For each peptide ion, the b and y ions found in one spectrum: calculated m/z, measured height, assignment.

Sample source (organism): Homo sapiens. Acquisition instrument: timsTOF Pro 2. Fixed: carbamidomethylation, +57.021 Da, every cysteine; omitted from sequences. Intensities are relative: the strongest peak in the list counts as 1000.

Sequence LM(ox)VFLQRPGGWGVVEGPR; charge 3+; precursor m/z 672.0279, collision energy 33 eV
261.127 425 (b2)
329.193 393 (y3)
360.195 470 (b3)
452.757 478 (b7++)
507.262 441 (y10++)
555.788 445 (y11++)
557.304 542 (y5)
620.348 328 (b5)
697.868 413 (y13++)
713.394 518 (y7)
748.406 235 (b6)
754.410 1000 (y14++)
827.944 474 (y15++)
877.478 777 (y16++)
904.507 340 (b7)
950.996 559 (y17++)
1013.516 320 (y10)
1110.569 308 (y11)
1301.682 223 (b11)

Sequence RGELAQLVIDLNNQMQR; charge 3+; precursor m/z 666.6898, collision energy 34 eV
328.180 731 (b6++)
434.256 670 (b8++)
456.257 675 (b4)
527.294 909 (b5)
562.277 508 (y4)
655.352 502 (b6)
672.359 878 (y11++)
676.320 1000 (y5)
768.436 543 (b7)
790.362 548 (y6)
867.505 310 (b8)
903.447 193 (y7)
980.589 442 (b9)
1018.473 528 (y8)
1131.557 350 (y9)
1230.626 223 (y10)

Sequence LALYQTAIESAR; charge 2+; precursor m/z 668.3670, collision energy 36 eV
462.231 1000 (y4)
575.315 492 (y5)
646.352 518 (y6)
690.382 922 (b6)
747.400 622 (y7)
874.503 415 (b8)
875.458 617 (y8)
1038.521 627 (y9)
1151.605 316 (y10)